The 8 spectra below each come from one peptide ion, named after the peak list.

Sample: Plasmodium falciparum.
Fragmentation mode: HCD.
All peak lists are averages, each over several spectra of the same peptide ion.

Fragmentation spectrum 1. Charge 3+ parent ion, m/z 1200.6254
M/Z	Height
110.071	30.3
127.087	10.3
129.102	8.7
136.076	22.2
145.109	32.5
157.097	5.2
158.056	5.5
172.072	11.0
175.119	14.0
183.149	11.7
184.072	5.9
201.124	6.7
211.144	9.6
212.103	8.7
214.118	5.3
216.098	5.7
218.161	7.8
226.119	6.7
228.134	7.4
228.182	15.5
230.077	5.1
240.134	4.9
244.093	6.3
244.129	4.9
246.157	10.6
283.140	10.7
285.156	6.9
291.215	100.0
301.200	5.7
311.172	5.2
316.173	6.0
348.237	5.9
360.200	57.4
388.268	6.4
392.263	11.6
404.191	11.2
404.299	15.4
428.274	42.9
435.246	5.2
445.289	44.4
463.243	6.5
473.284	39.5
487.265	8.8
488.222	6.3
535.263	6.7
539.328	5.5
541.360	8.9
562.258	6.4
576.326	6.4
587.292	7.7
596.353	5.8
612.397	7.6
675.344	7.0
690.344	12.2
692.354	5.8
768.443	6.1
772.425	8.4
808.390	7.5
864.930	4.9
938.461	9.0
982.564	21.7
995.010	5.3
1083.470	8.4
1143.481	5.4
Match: (itraq4)-TNIPSNEDLTRDDLFLIATSEQPLC(cam)ALHK(itraq4) 90%
Monoisotopic mass: 3598.8545 Da | Bond coverage: 13 of 28
Peak assignments: H immonium at 110.07, intact tag at 145.11, int. IP-CO at 183.15, int. IP at 211.14, int. NE-CO at 216.10, a1 at 218.16, int. QP at 226.12, int. NI at 228.13, int. NE at 244.09, b1 at 246.16, y1 at 291.22, b2 at 360.20, y2 at 428.27, a3 at 445.29, b3 at 473.28, y3 at 541.36, y4 at 612.40, int. PLC(cam)ALH at 692.35, y5 at 772.43, b13++ at 808.39, b14++ at 864.93, b15++ at 938.46, y7 at 982.56, b16++ at 995.01

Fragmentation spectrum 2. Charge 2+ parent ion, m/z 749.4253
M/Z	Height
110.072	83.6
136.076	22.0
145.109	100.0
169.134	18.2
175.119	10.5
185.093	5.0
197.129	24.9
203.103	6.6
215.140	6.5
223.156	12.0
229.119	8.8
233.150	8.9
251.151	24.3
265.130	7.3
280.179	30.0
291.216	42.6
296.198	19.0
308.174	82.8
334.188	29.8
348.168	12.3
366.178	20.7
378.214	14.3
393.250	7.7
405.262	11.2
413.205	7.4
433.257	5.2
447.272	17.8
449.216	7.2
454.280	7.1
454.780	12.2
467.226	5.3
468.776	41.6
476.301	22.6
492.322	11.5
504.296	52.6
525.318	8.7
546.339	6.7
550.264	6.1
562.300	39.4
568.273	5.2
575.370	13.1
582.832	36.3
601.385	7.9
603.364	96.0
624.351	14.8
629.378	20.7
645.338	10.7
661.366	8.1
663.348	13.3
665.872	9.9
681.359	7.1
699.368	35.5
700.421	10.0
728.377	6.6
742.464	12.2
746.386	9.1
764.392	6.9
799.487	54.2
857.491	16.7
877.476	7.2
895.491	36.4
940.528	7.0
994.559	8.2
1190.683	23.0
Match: (itraq4)-YPVVPVHLDTTI 99%
Monoisotopic mass: 1496.8361 Da | Bond coverage: 9 of 11
Peak assignments: H immonium at 110.07, Y immonium at 136.08, intact tag at 145.11, int. PV-CO at 169.13, int. TT-H2O at 185.09, int. PV at 197.13, int. TT at 203.10, y2-H2O at 215.14, int. HL-CO at 223.16, int. LD at 229.12, y2 at 233.15, int. HL at 251.15, a1 at 280.18, int. PVV at 296.20, b1 at 308.17, int. PVH at 334.19, int. HLD at 366.18, int. PVVP at 393.25, int. VPVH at 433.26, int. PVHL at 447.27, int. HLDT at 467.23, b7++ at 468.78, a3 at 476.30, int. PVVPV at 492.32, b3 at 504.30, b8++ at 525.32, int. PVHLD at 562.30, a4 at 575.37, b9++ at 582.83, b4 at 603.36, b10-H2O++ at 624.35, int. PVVPVH at 629.38, int. PVHLDT at 663.35, y6-H2O at 681.36, y6 at 699.37, b5 at 700.42, b6 at 799.49, y8-H2O at 877.48, y8 at 895.49, y9 at 994.56, y11 at 1190.68

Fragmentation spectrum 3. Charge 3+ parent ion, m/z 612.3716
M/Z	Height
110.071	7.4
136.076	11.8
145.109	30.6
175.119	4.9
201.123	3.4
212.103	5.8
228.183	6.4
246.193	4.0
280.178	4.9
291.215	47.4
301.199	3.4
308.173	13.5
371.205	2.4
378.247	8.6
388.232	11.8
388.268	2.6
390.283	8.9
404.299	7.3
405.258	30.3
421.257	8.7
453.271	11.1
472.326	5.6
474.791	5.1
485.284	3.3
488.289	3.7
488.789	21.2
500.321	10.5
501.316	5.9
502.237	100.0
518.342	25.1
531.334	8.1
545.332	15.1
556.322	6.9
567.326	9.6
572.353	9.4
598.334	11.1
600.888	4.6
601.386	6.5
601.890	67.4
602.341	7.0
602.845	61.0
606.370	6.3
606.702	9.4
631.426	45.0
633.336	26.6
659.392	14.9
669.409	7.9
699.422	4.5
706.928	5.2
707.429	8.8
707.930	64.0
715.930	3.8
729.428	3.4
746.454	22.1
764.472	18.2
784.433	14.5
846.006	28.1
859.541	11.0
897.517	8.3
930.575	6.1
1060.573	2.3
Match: (itraq4)-YLPDK(itraq4)AIDLLNK(itraq4) 99%
Monoisotopic mass: 1834.0930 Da | Bond coverage: 10 of 11
Peak assignments: Y immonium at 136.08, intact tag at 145.11, a1 at 280.18, y1 at 291.22, b1 at 308.17, y2-NH3 at 388.23, y2 at 405.26, b2 at 421.26, b5++ at 453.27, int. PDK(itraq4) at 485.28, b6++ at 488.79, y3-NH3 at 501.32, y3 at 518.34, b7++ at 545.33, int. PDK(itraq4)A at 556.32, int. DK(itraq4)AI at 572.35, y8++ at 601.89, b8++ at 602.85, parent-H2O+++ at 606.37, parent-NH3+++ at 606.70, y4 at 631.43, b4 at 633.34, b9++ at 659.39, int. PDK(itraq4)AI at 669.41, y10-NH3++ at 699.42, b10-H2O++ at 706.93, b10-H2O++ iso1 at 707.43, y10++ at 707.93, b10++ at 715.93, y5-NH3 at 729.43, y5 at 746.45, y11++ at 764.47, int. PDK(itraq4)AID at 784.43, y6 at 859.54, y7 at 930.58

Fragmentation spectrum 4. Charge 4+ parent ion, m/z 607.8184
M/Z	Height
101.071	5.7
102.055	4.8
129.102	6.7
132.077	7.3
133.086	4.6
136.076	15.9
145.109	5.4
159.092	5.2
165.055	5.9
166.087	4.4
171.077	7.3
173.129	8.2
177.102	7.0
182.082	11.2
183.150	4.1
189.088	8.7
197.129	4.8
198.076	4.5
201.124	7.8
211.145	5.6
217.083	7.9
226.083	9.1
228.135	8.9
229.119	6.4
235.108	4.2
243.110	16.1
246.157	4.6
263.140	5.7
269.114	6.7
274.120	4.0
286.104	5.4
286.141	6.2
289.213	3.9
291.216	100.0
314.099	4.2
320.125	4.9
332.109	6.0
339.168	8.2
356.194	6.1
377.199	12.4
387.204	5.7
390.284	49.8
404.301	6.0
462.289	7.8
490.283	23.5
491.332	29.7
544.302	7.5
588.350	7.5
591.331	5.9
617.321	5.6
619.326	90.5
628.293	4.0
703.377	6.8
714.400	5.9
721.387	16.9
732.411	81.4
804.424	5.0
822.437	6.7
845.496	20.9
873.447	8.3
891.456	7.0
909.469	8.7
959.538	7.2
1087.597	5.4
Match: (itraq4)-TMLELLNQLDGFSTDDTVK(itraq4) 99%
Monoisotopic mass: 2427.2447 Da | Bond coverage: 14 of 18
Peak assignments: Q immonium at 101.07, E immonium at 102.06, intact tag at 145.11, int. ST-H2O at 171.08, int. TV-CO at 173.13, int. ST at 189.09, int. TV at 201.12, int. TD at 217.08, int. LN at 228.14, int. LD at 229.12, int. FS at 235.11, int. NQ at 243.11, b1 at 246.16, int. LDG at 286.14, y1 at 291.22, int. TDD-H2O at 314.10, int. DGF at 320.13, int. TDD at 332.11, int. LNQ at 356.19, b2 at 377.20, y2 at 390.28, a3 at 462.29, b3 at 490.28, y3 at 491.33, y4-H2O at 588.35, a4 at 591.33, b4 at 619.33, y5-H2O at 703.38, b5-H2O at 714.40, y5 at 721.39, b5 at 732.41, y6-H2O at 804.42, y6 at 822.44, b6 at 845.50, y7-H2O at 891.46, y7 at 909.47, b7 at 959.54, b8 at 1087.60

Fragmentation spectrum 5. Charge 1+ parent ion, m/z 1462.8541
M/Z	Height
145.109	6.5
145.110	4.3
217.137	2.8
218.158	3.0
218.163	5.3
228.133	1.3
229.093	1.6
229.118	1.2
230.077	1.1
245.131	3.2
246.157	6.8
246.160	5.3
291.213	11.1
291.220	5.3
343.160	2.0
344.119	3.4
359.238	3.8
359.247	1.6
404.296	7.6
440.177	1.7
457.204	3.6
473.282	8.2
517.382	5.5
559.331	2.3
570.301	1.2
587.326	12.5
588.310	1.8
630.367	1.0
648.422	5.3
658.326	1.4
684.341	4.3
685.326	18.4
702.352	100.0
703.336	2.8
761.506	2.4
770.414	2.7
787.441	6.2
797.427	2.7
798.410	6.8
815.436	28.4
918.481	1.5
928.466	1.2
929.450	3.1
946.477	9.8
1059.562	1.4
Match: (itraq4)-TLNNDIMLIK(itraq4) 99%
Monoisotopic mass: 1461.8469 Da | Bond coverage: 9 of 9
Peak assignments: intact tag at 145.11, int. IM-CO at 217.14, a1 at 218.16, int. LN at 228.13, int. NN at 229.09, int. DI at 229.12, int. ND at 230.08, int. IM at 245.13, b1 at 246.16, y1 at 291.21, int. NDI at 343.16, int. NND at 344.12, b2 at 359.24, y2 at 404.30, int. LNND at 457.20, b3 at 473.28, y3 at 517.38, a4 at 559.33, b4 at 587.33, y4 at 648.42, b5-H2O at 684.34, b5-NH3 at 685.33, b5 at 702.35, y5 at 761.51, a6 at 787.44, b6-H2O at 797.43, b6-NH3 at 798.41, b6 at 815.44, a7 at 918.48, b7-H2O at 928.47, b7-NH3 at 929.45, b7 at 946.48, b8 at 1059.56

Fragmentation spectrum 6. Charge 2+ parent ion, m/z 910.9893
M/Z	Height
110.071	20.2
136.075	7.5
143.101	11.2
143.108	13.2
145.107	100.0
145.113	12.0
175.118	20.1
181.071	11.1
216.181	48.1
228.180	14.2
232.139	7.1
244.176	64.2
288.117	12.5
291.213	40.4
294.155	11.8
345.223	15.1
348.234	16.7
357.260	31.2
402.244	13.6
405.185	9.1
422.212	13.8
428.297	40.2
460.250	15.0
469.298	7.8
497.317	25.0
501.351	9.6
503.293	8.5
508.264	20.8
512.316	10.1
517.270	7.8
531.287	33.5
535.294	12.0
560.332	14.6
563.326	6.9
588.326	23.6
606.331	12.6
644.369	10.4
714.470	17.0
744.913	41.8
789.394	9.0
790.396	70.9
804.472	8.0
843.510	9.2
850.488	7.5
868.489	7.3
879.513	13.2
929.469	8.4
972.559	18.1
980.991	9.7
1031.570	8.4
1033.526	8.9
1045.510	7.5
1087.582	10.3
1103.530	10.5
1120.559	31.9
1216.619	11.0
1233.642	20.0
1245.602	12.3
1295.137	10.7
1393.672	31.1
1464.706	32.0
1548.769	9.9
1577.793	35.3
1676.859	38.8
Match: (itraq4)-VLAC(cam)ISSRPGQC(cam)GK(itraq4) 99%
Monoisotopic mass: 1819.9640 Da | Bond coverage: 10 of 13
Peak assignments: intact tag at 145.11, a1 at 216.18, b1 at 244.18, y1 at 291.21, y2 at 348.23, b2 at 357.26, b3 at 428.30, y3 at 508.26, y8++ at 517.27, a4 at 560.33, b4 at 588.33, y13++ at 789.39, y6 at 790.40, y7-NH3 at 929.47, b8 at 1031.57, y8 at 1033.53, y9-NH3 at 1103.53, y9 at 1120.56, y10-NH3 at 1216.62, y10 at 1233.64, y11 at 1393.67, y12 at 1464.71, y13 at 1577.79

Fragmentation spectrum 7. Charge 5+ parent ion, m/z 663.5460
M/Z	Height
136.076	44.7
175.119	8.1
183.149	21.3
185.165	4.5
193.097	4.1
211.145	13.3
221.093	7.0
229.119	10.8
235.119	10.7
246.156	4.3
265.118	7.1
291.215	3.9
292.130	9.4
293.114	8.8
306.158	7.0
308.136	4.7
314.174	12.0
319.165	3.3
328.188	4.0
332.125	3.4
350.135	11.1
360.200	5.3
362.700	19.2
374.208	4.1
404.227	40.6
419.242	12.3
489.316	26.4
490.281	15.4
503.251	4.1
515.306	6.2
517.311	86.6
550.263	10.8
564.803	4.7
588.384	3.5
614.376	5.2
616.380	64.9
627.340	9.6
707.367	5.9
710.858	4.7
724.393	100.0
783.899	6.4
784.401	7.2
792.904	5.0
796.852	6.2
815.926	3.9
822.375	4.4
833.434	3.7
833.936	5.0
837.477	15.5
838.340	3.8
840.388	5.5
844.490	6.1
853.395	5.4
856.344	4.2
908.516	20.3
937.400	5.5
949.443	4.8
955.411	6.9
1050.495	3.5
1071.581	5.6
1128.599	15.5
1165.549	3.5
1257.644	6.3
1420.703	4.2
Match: (itraq4)-TTGIVLDSGDGVSHTVPIYEGYALPHAIMR 99%
Monoisotopic mass: 3312.6934 Da | Bond coverage: 19 of 29
Peak assignments: Y immonium at 136.08, y1 at 175.12, int. PI-CO at 183.15, int. GY-CO at 193.10, int. PI at 211.15, int. GY at 221.09, int. LD at 229.12, int. PH at 235.12, b1 at 246.16, int. YE-CO at 265.12, int. GYA at 292.13, int. YE at 293.11, y2 at 306.16, y5++ at 314.17, int. VLD at 328.19, int. YEG-H2O at 332.13, int. YEG at 350.14, y6++ at 362.70, int. PIY at 374.21, b3 at 404.23, y3 at 419.24, a4 at 489.32, y4 at 490.28, int. PIYE at 503.25, b4 at 517.31, y10++ at 564.80, a5 at 588.38, b5 at 616.38, y5 at 627.34, y6-NH3 at 707.37, y12++ at 710.86, y6 at 724.39, b15-H2O++ at 783.90, b15-H2O++ iso1 at 784.40, b15++ at 792.90, y14++ at 815.93, b16-H2O++ at 833.43, b16-H2O++ iso1 at 833.94, y7 at 837.48, b7 at 844.49, y8 at 908.52, y9 at 1071.58, y10 at 1128.60, y11 at 1257.64, y12 at 1420.70

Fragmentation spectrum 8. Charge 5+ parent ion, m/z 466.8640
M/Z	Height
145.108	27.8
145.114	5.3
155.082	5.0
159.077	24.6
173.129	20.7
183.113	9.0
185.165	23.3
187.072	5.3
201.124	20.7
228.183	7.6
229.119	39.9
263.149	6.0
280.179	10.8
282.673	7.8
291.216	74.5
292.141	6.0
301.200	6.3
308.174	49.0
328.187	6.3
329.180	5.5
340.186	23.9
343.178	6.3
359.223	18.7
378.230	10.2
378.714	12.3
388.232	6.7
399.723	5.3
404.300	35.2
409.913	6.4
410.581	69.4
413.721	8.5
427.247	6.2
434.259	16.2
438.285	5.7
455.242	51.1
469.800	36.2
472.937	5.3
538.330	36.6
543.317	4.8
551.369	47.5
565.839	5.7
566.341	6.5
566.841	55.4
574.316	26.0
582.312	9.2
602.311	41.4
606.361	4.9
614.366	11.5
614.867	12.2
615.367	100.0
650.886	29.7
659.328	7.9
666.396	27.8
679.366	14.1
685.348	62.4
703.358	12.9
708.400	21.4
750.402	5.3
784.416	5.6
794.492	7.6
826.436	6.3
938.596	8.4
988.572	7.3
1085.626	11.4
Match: (itraq4)-YFFTVIDAPGHK(itraq4)DFIK(itraq4) 99%
Monoisotopic mass: 2329.2836 Da | Bond coverage: 14 of 15
Peak assignments: intact tag at 145.11, int. PG at 155.08, int. DA-CO at 159.08, int. TV-CO at 173.13, int. TV-H2O at 183.11, int. DA at 187.07, int. TV at 201.12, int. ID at 229.12, a1 at 280.18, y1 at 291.22, int. PGH at 292.14, b1 at 308.17, int. VID at 328.19, y6+++ at 359.22, y7+++ at 378.23, int. K(itraq4)D at 388.23, y2 at 404.30, y8+++ at 410.58, a2 at 427.25, y9+++ at 434.26, b2 at 455.24, y5++ at 469.80, y6++ at 538.33, y12+++ at 543.32, y3 at 551.37, y7++ at 566.84, a3 at 574.32, int. GHK(itraq4)D at 582.31, b3 at 602.31, y8-H2O++ at 606.36, y8++ at 615.37, y9++ at 650.89, y4 at 666.40, int. PGHK(itraq4)D at 679.37, b4-H2O at 685.35, b4 at 703.36, y10++ at 708.40, b5-H2O at 784.42, int. PGHK(itraq4)DF at 826.44, y5 at 938.60